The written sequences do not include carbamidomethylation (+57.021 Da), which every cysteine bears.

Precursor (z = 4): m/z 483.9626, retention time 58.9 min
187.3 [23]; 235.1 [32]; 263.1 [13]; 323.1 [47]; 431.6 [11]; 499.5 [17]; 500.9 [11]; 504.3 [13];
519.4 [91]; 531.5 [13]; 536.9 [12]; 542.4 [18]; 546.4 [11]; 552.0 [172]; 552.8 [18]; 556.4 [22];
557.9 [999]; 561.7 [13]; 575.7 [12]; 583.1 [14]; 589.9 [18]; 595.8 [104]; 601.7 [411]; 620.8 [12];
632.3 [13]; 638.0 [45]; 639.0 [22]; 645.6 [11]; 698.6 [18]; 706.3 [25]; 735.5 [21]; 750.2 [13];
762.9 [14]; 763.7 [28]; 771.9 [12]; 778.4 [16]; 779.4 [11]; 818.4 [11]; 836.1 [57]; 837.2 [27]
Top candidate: MMN[Deamidated]GSHYSYSENRVEK, fairly confident
Mods: deamidation on N3
Elemental formula: C80H121N23O29S2
Matched intensity: 82%
Bond coverage: 7 of 15
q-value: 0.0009
From protein: Parkinson disease protein 7 homolog (PARK7, Q5E946)
Residues whose order the peaks leave open: G4-S5, S8-E11, N12-K16
Peak annotations:
- 235.1: a2
- 323.1: y5 2+
- 519.4: y13 3+
- 552.0: y14-H2O 3+ or y14-NH3 3+
- 556.4: y9 2+
- 557.9: y14 3+
- 595.8: y15-NH3 3+ or y15-H2O 3+
- 601.7: y15 3+
- 638.0: y10 2+
- 706.3: y11 2+
- 836.1: y14 2+

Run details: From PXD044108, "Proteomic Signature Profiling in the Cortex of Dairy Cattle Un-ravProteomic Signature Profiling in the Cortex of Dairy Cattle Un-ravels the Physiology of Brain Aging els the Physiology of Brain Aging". organism=Bos taurus. Experimental condition: material: brain cortex; health: healthy; treatment: adult (7-12 years). Protein digestion was performed with trypsin. Instrument: LTQ Orbitrap; fragmentation: CID. Expect fragment mass errors of up to 0.5 m/z.